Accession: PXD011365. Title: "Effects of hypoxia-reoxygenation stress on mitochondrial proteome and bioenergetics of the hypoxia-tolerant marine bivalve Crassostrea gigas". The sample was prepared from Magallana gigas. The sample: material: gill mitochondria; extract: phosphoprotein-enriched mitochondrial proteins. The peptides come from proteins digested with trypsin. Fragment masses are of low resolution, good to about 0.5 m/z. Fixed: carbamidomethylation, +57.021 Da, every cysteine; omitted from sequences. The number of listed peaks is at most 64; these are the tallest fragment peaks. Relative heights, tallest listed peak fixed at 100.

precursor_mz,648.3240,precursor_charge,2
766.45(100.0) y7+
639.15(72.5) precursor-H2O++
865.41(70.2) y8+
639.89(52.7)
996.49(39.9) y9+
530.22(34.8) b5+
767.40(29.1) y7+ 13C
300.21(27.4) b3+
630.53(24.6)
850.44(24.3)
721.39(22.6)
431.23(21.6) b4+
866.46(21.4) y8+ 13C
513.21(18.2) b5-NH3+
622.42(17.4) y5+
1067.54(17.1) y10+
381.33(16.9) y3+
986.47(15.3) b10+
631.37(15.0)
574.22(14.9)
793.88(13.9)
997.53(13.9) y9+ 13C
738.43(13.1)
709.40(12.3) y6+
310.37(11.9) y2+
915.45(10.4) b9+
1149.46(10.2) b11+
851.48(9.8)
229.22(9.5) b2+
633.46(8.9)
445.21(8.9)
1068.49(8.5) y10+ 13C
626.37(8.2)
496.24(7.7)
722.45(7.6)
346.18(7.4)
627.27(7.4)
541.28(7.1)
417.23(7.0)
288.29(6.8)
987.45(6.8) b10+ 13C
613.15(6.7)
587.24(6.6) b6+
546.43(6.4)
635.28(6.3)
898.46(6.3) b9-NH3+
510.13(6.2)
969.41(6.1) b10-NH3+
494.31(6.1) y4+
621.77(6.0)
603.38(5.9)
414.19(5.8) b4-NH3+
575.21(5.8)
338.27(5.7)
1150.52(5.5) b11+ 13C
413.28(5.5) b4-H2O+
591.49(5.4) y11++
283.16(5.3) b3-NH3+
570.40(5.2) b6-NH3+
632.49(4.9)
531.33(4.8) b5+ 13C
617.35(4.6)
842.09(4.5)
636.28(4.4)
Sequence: NNAMVGSQIAYK (prob. 0.99)
Elemental formula: C55H90N16O18S | Monoisotopic mass: 1294.6340 Da | Share of listed intensity explained: 66% | Bonds covered: 11 of 11 | Measured neutral mass: 1294.633 Da | Order not fixed by the main ion series: none